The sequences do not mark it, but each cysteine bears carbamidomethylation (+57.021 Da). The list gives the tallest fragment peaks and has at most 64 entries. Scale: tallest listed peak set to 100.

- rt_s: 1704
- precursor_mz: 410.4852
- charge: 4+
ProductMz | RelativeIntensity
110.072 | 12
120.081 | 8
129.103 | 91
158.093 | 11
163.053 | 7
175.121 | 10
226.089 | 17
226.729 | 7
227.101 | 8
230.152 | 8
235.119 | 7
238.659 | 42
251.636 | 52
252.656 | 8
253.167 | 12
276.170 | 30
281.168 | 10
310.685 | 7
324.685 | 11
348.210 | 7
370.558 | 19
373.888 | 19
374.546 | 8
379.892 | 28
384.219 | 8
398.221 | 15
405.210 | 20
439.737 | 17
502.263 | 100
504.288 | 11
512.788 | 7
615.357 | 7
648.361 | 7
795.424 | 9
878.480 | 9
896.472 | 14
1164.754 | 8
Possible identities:
* IRPHGSFTKLPETR, probability 99%
Modifications: none
Elemental formula: C73H119N23O20
Calculated monoisotopic mass: 1637.9002 Da
Error: +7.0 ppm
Backbone bonds with an ion: 10 of 13
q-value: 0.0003
Species: Pogona vitticeps
Measured neutral mass: 1637.912 Da
Order taken from the database: I1-H4
Peak assignments:
* 110.072 = imm H
* 120.081 = imm F
* 158.093 = y1-NH3
* 175.121 = y1
* 230.152 = int TK
* 235.119 = int PH
* 251.636 = y4²⁺
* 252.656 = b4²⁺
* 253.167 = b2-NH3
* 276.170 = y2
* 281.168 = b5²⁺
* 324.685 = b6²⁺
* 379.892 = b10³⁺
* 398.221 = b7²⁺
* 405.210 = y3
* 439.737 = b8-H2O²⁺
* 502.263 = y4
* 512.788 = b9²⁺
* 615.357 = y5
* 648.361 = b6
* 795.424 = b7
* 878.480 = b8-H2O
* 896.472 = b8

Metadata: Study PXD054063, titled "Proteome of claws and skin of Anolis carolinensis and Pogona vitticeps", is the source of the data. The study's record names Anolis carolinensis and Pogona vitticeps. Recorded for this sample: material: back skin. Protease used: trypsin. Measured on Orbitrap Exploris 480 (HCD).